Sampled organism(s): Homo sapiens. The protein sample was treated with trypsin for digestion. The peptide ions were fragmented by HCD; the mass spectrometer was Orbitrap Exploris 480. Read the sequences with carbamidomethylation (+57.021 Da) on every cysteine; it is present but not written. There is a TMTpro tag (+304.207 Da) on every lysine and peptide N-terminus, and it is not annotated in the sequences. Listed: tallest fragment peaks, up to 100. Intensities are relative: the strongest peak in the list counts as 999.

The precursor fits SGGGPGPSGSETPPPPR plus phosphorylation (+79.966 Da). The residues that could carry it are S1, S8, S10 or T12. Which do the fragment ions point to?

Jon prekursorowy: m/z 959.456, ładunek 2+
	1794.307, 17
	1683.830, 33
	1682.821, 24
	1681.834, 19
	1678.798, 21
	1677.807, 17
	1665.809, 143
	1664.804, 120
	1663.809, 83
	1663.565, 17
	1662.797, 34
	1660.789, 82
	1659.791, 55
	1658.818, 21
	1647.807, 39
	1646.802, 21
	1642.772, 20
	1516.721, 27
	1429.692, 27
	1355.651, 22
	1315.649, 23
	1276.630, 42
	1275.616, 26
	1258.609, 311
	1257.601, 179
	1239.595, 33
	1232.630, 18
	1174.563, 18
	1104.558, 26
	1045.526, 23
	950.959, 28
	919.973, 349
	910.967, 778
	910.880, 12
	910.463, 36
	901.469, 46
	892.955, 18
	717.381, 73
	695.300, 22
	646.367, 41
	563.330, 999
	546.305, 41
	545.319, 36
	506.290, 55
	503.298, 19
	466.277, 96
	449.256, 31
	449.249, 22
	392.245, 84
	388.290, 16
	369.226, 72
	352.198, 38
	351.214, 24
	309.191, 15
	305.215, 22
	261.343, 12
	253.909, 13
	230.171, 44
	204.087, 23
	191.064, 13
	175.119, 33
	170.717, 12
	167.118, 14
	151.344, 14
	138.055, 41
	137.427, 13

b10 at 1045.526 and b11 at 1174.563: consistent with T12, not with S10. What is seen for b8 at 901.469, b10 at 1045.526 and b11 at 1174.563 fits T12 and does not fit S8. Ion(s) b1 at 392.245, b3 at 506.290 and b6 at 717.381: match for T12, no match for S1. site: T12 | peptide: SGGGPGPSGSET[+79.9663]PPPPR.

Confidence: almost certain
Assignments: 175.119 (y1), 305.215 (tag ion), 351.214 (y3-H2O), 352.198 (y3-NH3), 369.226 (y3), 392.245 (b1), 449.249 (y4-NH3), 466.277 (y4), 506.290 (b3), 546.305 (y5-NH3), 563.330 (y5), 646.367 (y6-H3PO4), 717.381 (b6), 901.469 (b8), 910.463 (prec-H3PO4^2+), 1045.526 (b10), 1174.563 (b11), 1257.601 (b12-H3PO4)